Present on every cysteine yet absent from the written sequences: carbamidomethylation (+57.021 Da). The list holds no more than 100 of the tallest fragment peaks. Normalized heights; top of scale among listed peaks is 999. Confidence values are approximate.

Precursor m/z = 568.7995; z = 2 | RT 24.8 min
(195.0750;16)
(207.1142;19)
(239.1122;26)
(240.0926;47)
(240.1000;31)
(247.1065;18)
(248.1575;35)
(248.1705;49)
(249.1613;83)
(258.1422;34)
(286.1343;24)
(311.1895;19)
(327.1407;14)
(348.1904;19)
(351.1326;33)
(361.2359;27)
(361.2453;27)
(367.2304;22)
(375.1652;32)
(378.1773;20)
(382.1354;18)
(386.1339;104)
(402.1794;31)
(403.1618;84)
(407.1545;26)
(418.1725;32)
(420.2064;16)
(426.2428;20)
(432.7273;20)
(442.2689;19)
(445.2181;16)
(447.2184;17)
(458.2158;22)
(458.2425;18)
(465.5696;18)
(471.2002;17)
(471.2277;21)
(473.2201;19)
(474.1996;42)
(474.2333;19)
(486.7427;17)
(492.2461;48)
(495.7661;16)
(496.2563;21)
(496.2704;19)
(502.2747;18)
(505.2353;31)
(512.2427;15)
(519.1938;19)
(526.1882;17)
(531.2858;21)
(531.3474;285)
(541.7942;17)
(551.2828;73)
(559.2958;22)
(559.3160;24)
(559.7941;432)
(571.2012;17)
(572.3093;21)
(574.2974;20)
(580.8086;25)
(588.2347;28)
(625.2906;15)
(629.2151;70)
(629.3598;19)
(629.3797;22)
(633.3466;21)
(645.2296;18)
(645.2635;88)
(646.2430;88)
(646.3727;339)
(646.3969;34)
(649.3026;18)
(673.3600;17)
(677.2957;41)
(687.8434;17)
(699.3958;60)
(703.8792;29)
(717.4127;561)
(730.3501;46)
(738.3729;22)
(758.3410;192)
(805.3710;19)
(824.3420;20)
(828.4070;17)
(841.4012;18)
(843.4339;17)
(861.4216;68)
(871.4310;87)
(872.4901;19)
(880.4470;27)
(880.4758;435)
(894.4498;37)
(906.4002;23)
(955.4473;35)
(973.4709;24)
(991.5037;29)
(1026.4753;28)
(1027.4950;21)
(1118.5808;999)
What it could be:
  QQYADGLITK (0.99)
Modifications: none | Calculated mass: 1135.5873 Da | Precursor error: -2.5 ppm | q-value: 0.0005 | Species: Caulobacter vibrioides | Observed mass: 1135.584 Da | Specificity: one end was not made by the enzyme
Assignments:
b2-H2O	239.1122
b2-NH3	240.1000
y2	248.1575
y3	361.2453
b3-H2O	402.1794
b3-NH3	403.1618
int. YADG	407.1545
b4-H2O	473.2201
b4-NH3	474.1996
y9-H2O(2+)	495.7661
y9-NH3(2+)	496.2563
y9-H2O(2+) 13C	496.2704
y5	531.3474
precursor-H2O(2+)	559.7941
b5-H2O	588.2347
b6-H2O	645.2635
b6-NH3	646.2430
y6	646.3727
y7-H2O	699.3958
y7	717.4127
b7-H2O	758.3410
b8-H2O	871.4310
y8	880.4758
b9-NH3	973.4709
y9-NH3	991.5037

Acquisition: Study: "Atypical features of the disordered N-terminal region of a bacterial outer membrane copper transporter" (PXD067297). Origin (species): Caulobacter vibrioides NA1000. Protein digestion was performed with trypsin. Instrument: timsTOF Pro.